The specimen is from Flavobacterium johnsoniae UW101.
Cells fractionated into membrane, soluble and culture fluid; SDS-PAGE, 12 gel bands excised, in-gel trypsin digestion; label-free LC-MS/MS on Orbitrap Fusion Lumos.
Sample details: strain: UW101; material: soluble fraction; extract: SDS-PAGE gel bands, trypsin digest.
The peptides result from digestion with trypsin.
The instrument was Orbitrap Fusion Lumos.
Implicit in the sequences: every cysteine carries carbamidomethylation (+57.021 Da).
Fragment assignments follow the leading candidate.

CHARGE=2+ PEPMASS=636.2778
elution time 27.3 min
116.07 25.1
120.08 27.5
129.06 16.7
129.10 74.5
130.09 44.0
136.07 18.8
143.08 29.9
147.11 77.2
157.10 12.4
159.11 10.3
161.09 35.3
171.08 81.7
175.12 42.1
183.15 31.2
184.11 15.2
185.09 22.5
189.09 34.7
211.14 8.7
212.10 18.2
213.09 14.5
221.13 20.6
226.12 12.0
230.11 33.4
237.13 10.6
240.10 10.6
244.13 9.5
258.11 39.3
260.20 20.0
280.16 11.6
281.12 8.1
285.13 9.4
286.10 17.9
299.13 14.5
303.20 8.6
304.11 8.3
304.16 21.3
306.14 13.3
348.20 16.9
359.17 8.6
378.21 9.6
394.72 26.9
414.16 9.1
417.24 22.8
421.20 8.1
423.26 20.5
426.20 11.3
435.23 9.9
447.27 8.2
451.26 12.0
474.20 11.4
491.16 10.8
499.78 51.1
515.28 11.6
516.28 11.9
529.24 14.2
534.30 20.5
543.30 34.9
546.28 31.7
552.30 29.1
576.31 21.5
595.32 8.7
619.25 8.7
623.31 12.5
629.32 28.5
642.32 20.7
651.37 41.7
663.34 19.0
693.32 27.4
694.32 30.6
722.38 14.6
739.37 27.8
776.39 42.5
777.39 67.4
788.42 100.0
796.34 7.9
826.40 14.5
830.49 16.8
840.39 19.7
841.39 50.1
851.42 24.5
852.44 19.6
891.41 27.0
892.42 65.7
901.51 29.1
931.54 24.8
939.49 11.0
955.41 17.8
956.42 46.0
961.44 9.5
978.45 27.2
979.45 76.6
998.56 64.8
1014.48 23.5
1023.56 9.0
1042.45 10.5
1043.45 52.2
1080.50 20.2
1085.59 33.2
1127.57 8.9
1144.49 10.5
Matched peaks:
* 120.08 = imm(F)
* 129.06 = b2
* 175.12 = y1
* 212.10 = b3-18
* 230.11 = b3
* 299.13 = b4-18
* 304.16 = y2
* 414.16 = b5-18
* 417.24 = y3
* 546.28 = y4
* 629.32 = y5-64
* 693.32 = y5
* 776.39 = y6-64
* 840.39 = y6
* 891.41 = y7-64
* 955.41 = y7
* 978.45 = y8-64
* 1042.45 = y8
Best hit: GATSDFM(ox)EIER
Probability: 90%
Alternative assignments: -
Chemical formula: C52H82N14O21S | Calculated mass: 1270.5500 Da | Precursor mass error: -7.0 ppm | Bond coverage: 9 of 10 | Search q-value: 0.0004 | Taxon: Flavobacterium johnsoniae | Observed mass: 1270.541 Da